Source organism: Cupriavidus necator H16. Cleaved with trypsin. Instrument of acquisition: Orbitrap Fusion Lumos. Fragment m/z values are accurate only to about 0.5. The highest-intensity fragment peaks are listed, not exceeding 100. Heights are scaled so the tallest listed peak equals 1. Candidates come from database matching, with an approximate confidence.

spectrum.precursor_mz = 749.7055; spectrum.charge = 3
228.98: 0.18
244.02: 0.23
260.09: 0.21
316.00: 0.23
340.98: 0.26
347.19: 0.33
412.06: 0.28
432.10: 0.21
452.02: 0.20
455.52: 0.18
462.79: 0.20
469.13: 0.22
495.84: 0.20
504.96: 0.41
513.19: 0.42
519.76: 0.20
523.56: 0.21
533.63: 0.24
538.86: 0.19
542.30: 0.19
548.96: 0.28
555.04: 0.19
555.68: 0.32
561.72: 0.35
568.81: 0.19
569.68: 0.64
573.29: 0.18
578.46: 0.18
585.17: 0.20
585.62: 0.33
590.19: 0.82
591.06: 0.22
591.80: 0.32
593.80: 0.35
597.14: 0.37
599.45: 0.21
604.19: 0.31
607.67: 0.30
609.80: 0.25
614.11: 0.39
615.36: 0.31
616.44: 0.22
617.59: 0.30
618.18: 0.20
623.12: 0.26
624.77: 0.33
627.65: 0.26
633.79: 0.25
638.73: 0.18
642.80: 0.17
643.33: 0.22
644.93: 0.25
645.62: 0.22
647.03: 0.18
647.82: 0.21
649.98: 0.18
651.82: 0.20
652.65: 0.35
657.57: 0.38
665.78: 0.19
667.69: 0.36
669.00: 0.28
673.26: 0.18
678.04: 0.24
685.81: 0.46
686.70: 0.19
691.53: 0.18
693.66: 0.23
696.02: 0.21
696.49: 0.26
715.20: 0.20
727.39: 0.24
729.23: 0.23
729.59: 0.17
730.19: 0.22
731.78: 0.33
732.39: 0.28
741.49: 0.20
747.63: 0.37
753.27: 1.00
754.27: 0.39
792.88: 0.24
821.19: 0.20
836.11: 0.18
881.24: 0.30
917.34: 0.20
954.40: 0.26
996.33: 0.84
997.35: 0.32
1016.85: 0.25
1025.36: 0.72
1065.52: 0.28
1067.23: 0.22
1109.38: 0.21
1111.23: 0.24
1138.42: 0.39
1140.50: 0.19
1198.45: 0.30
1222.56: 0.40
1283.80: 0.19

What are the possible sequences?
  SKNNGIDPQALIDQYGADTAR - 99%

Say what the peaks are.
[(347.19, "y3"), (513.19, "b10 2+"), (555.68, "y10 2+"), (569.68, "b11 2+"), (590.19, "y6"), (591.06, "y6 M+1"), (614.11, "b6"), (729.23, "b7"), (747.63, "b14 2+"), (753.27, "y7"), (754.27, "y7 M+1"), (881.24, "y8"), (954.40, "b9"), (996.33, "y9"), (997.35, "y9 M+1"), (1025.36, "b10"), (1109.38, "y10"), (1138.42, "b11"), (1222.56, "y11")]

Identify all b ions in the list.
b6, b7, b9, b10, b11 and b14.

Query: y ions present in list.
y3, y6, y7, y8, y9, y10 and y11.